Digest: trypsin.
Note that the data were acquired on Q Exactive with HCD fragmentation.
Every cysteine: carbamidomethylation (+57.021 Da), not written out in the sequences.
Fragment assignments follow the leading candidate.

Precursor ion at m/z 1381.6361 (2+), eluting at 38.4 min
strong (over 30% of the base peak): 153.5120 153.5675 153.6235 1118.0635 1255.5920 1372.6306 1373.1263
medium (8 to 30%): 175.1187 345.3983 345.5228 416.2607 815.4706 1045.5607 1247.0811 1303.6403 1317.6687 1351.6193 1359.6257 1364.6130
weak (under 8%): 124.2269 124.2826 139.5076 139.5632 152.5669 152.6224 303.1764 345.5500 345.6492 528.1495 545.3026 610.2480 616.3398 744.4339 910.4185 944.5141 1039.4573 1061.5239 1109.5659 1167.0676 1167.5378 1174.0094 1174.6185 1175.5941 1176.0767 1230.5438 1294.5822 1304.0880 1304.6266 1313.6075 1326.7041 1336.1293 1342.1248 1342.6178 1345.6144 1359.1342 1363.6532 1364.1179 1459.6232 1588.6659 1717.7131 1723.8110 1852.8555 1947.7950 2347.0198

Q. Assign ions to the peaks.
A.
175.1187 y1+
303.1764 y2+
416.2607 y3+
528.1495 b4+
545.3026 y4+
616.3398 y5+
744.4339 y6+
815.4706 y7+
910.4185 b7+
944.5141 y8+
1039.4573 b8+
1045.5607 y9+
1061.5239 y17++
1118.0635 y18++
1167.0676 y19-NH3++
1174.0094 b19++
1230.5438 b20++
1247.0811 y20-NH3++
1255.5920 y20++
1294.5822 b21++
1303.6403 y11+
1372.6306 precursor-H2O++
1373.1263 precursor-NH3++
1459.6232 b11+
1588.6659 b12+
1717.7131 b13+
1723.8110 y14+
1852.8555 y15+
1947.7950 b15+
2347.0198 b19+

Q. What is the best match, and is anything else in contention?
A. HDCDLLREQYEEETEAKAELQR [99%]

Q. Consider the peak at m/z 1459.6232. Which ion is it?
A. The annotation at m/z 1459.6232 is b11+, which stands for the first 11 residues (HDCDLLREQYE), charge 1+.